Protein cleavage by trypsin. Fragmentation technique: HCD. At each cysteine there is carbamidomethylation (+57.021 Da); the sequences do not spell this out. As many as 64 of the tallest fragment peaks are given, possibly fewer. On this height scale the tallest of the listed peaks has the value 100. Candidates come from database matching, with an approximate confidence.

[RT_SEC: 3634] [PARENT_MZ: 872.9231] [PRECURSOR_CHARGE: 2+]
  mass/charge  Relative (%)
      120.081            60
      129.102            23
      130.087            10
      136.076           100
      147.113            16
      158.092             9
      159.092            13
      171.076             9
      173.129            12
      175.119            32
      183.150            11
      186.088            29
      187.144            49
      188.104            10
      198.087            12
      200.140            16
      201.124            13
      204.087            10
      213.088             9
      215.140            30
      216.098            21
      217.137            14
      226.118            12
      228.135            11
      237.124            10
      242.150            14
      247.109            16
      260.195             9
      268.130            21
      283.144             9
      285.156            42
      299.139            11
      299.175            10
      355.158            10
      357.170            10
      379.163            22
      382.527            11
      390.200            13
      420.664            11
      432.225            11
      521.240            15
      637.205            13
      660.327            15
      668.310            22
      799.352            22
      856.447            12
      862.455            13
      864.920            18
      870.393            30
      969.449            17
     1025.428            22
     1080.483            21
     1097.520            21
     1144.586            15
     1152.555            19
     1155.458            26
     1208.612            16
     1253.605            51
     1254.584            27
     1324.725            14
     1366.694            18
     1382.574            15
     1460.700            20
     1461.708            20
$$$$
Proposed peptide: QGVYTVQVAMFMNEK
Confidence: very high, 99%
Modified residues: none; Theoretical neutral mass: 1743.8324 Da; Mass error: -0.4 ppm; Share of listed intensity explained: 42%; Bond coverage: 10 of 14; Precursor neutral mass: 1743.832 Da
Labelled peaks:
immonium Y: 136.076
immonium F: 120.081
b3: 285.156
y7: 870.393
b2: 186.088
y1-H2O: 129.102
y6: 799.352
y5: 668.310
y9: 1097.520
y9-NH3: 1080.483
b3-NH3: 268.130
y12 isotope: 1461.708
y12: 1460.700
y8: 969.449
y1: 147.113
y4: 521.240
y3: 390.200
internal-QVA: 299.175
y1-NH3: 130.087
a2: 158.092